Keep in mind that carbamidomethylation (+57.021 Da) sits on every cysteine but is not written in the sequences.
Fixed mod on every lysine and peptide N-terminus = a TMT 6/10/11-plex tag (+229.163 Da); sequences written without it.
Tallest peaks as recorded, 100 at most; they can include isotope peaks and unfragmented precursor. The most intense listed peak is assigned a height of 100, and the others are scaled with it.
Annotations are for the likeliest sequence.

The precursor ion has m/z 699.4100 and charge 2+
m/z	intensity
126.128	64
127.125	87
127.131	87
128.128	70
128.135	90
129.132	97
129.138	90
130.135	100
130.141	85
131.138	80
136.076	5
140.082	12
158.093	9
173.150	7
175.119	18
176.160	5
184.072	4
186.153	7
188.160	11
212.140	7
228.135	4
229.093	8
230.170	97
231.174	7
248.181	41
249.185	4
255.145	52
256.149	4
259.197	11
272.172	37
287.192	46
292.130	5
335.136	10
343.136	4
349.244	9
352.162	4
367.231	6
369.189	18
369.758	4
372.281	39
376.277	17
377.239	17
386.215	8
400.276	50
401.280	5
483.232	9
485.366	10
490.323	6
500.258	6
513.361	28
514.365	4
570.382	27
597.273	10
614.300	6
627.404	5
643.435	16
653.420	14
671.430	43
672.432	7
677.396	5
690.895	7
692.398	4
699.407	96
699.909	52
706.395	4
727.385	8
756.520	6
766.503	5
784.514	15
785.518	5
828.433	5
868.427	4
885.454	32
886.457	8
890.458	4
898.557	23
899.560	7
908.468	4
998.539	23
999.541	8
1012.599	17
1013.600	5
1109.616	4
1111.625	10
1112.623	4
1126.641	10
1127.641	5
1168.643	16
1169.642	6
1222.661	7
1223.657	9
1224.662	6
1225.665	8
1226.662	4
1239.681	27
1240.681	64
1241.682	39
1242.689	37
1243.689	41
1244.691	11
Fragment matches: 175.119 -> y1 +R; 272.172 -> y2 +P; 386.215 -> y3 +N; 500.258 -> y4 +N; 614.300 -> y5 +N; 727.385 -> y6 +L; 828.433 -> y7 +T; 885.454 -> y8 +G; 998.539 -> y9 +L; 1111.625 -> y10 +L; 287.192 -> b1 +G; 400.276 -> b2 +L; 513.361 -> b3 +L; 570.382 -> b4 +G; 671.430 -> b5 +T; 784.514 -> b6 +L; 898.557 -> b7 +N; 1012.599 -> b8 +N; 1126.641 -> b9 +N; 158.093 -> y1-NH3; 255.145 -> y2-NH3; 369.189 -> y3-NH3; 483.232 -> y4-NH3; 597.273 -> y5-NH3; 868.427 -> y8-NH3; 653.420 -> b5-H2O; 766.503 -> b6-H2O; 1109.616 -> b9-NH3; 259.197 -> a1; 372.281 -> a2; 485.366 -> a3; 643.435 -> a5; 756.520 -> a6; 690.895 -> p-NH3 2+; 699.407 -> p 2+; 228.135 -> int(LN); 229.093 -> int(NN); 343.136 -> int(NNN); 230.170 -> tag ion; 126.128 -> reporter; 127.125 -> reporter; 127.131 -> reporter; 128.128 -> reporter; 128.135 -> reporter; 129.132 -> reporter; 129.138 -> reporter; 130.135 -> reporter; 130.141 -> reporter; 131.138 -> reporter; 231.174 -> tag ion iso1; 256.149 -> y2-NH3 iso1; 401.280 -> b2 iso1; 514.365 -> b3 iso1; 672.432 -> b5 iso1; 699.909 -> p 2+ iso1; 785.518 -> b6 iso1; 886.457 -> y8 iso1; 899.560 -> b7 iso1; 999.541 -> y9 iso1; 1013.600 -> b8 iso1; 1112.623 -> y10 iso1; 1127.641 -> b9 iso1
Matches: {"GLLGTLNNNPR": "99%"}
PTMs: only the fixed ones
Formula: C57[13C]4H105N18[15N]O18
Monoisotopic mass: 1396.7990 Da
Explained intensity: 79%
Protein: Sushi domain-containing protein 2 (Susd2, Q9DBX3)
Location: 591-601
Observed mass: 1396.805 Da
Residues whose order the peaks leave open: none

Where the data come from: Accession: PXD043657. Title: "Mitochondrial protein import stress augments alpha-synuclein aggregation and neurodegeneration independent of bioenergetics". The sample was taken from Mus musculus. The sample: material: spinal cord, Triton X-100 insoluble fraction; extract: 0.5% Triton X-100 insoluble fraction. Peptides were generated by digestion with trypsin. Measured on Orbitrap Fusion Lumos.